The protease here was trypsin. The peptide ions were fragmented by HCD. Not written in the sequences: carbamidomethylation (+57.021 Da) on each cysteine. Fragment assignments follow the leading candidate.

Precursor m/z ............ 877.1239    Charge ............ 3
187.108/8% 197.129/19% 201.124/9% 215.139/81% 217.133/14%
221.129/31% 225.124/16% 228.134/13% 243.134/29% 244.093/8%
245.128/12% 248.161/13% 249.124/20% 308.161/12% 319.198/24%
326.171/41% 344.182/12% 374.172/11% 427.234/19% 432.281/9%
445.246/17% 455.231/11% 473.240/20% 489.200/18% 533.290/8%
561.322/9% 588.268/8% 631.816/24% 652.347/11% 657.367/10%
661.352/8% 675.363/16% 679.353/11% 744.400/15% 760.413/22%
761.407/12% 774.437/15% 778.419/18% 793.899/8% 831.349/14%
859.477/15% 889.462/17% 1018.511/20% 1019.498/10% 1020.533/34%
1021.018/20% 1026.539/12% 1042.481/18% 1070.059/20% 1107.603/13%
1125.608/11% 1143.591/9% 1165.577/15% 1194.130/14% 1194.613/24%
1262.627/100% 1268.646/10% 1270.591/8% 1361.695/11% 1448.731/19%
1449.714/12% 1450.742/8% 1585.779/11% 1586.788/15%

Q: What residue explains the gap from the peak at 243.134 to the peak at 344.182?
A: The gap equals 101.048 and corresponds to threonine (T), which has a residue mass of 101.048.

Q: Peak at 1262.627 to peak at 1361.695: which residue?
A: The residue matching the gap of 99.068 is valine (V), residue mass 99.068.

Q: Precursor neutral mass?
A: M = (m/z − 1.00728) × 3 = 2628.350 Da.

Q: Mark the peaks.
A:
y2	248.161
y3	319.198
y4	432.281
y5	561.322
y6	675.363
y7	774.437
y8	889.462
y9	1018.511
y10	1165.577
y11	1262.627
y11^2	631.816
y12	1361.695
y13	1448.731
y14	1585.779
y18^2	1020.533
y19^2	1070.059
y20^2	1143.591
y21^2	1194.130
b2	243.134
b3	344.182
y6-H2O	657.367
b2-H2O	225.124
b3-H2O	326.171
b4-H2O	473.240
a2	215.139
internal-SV	187.108
internal-VP	197.129
internal-PF-CO	217.133
internal-TF-CO	221.129
internal-NL	228.134
internal-NE	244.093
internal-PF	245.128
internal-TF	249.124
internal-PFE	374.172
internal-PFED	489.200
internal-PFEDV	588.268
y14+i	1586.788

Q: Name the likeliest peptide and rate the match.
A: ELTFVNLNLHSVPFEDVNEIATK
Confidence: 0.99

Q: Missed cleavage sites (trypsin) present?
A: Zero missed sites.

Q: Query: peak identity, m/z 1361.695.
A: m/z 1361.695: y12, the last 12 residues (VPFEDVNEIATK), charge 1+.

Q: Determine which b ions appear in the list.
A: b2 and b3.